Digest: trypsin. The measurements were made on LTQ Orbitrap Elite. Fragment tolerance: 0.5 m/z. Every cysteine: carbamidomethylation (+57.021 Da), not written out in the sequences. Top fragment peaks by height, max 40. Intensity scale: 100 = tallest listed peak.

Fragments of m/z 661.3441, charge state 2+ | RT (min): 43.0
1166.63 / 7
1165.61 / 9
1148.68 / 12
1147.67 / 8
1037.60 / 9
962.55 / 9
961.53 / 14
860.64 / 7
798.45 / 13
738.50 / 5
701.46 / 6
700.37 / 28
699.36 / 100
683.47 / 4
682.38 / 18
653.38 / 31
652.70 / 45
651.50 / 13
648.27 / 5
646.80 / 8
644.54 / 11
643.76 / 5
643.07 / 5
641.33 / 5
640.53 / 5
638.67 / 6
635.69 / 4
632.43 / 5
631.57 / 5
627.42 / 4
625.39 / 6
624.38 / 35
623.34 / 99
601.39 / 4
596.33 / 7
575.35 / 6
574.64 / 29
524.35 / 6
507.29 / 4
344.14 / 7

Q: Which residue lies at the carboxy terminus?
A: R = arginine.

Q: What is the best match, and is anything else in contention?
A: RQWLDVYWR
Confidence in the match: almost certain
Competing matches: none in contention

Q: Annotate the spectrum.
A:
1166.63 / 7 [y8 M+1]
1165.61 / 9 [y8]
1148.68 / 12 [y8-NH3]
1147.67 / 8 [?]
1037.60 / 9 [y7]
962.55 / 9 [b7 M+1]
961.53 / 14 [b7]
860.64 / 7 [?]
798.45 / 13 [b6]
738.50 / 5 [y5]
701.46 / 6 [?]
700.37 / 28 [b5 M+1]
699.36 / 100 [b5]
683.47 / 4 [b5-NH3 M+1]
682.38 / 18 [b5-NH3]
653.38 / 31 [?]
652.70 / 45 [parent-H2O++]
651.50 / 13 [?]
648.27 / 5 [?]
646.80 / 8 [?]
644.54 / 11 [?]
643.76 / 5 [?]
643.07 / 5 [?]
641.33 / 5 [?]
640.53 / 5 [?]
638.67 / 6 [?]
635.69 / 4 [?]
632.43 / 5 [?]
631.57 / 5 [?]
627.42 / 4 [?]
625.39 / 6 [?]
624.38 / 35 [y4 M+1]
623.34 / 99 [y4]
601.39 / 4 [?]
596.33 / 7 [?]
575.35 / 6 [?]
574.64 / 29 [?]
524.35 / 6 [y3]
507.29 / 4 [y3-NH3]
344.14 / 7 [y2-NH3]